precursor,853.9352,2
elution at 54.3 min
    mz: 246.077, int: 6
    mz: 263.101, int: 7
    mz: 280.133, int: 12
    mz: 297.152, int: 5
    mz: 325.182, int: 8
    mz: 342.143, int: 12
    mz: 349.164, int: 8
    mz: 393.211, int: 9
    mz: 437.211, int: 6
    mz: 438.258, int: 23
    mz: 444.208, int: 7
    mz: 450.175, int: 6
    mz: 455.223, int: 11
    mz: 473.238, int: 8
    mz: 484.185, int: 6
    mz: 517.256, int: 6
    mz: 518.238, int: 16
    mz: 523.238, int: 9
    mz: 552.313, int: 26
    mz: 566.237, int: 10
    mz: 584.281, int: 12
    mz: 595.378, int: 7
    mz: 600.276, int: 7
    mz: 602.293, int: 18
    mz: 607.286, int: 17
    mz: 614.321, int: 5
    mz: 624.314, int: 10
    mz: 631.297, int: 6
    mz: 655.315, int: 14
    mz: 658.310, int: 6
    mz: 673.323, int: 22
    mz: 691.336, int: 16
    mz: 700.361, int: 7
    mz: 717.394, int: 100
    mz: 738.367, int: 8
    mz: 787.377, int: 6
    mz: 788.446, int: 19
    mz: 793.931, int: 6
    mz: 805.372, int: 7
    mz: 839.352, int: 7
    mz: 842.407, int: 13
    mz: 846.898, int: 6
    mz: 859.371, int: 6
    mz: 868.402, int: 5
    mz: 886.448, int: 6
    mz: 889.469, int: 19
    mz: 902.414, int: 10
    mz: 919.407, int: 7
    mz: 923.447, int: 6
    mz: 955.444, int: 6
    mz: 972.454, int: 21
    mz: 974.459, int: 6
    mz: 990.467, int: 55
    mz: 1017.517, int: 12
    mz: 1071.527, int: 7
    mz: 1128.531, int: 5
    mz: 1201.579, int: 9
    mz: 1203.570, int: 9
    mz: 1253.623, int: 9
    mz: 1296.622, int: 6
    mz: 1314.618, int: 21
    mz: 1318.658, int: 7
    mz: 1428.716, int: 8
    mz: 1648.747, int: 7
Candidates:
  GGSASIFANNAPGGIINF	good, 90%
Calculated monoisotopic mass: 1705.8424 Da
Matched intensity: 50%
Cleavages seen: 7 of 17
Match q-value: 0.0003
Neutral mass: 1705.856 Da
Specificity: one end was not made by the enzyme
Order not shown by the fragments: G1-I6, F7-A8, N10-A11, P12-G14, N17-F18
Fragment matches: y2-NH3 (263.10), y2 (280.13), b5-H2O (342.14), y3 (393.21), b6-H2O (455.22), b6 (473.24), int PGGIIN (552.31), b7-H2O (602.29), b8-H2O (673.32), b8 (691.34), y7-NH3 (700.36), y7 (717.39), b9-H2O (787.38), b9 (805.37), b10-NH3 (902.41), b11-H2O (972.45), b11 (990.47), b14 (1201.58), b15-H2O (1296.62), b15 (1314.62)

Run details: The sample was sourced from Flavobacterium johnsoniae. The enzyme used for digestion was trypsin. Acquisition was done on timsTOF Pro.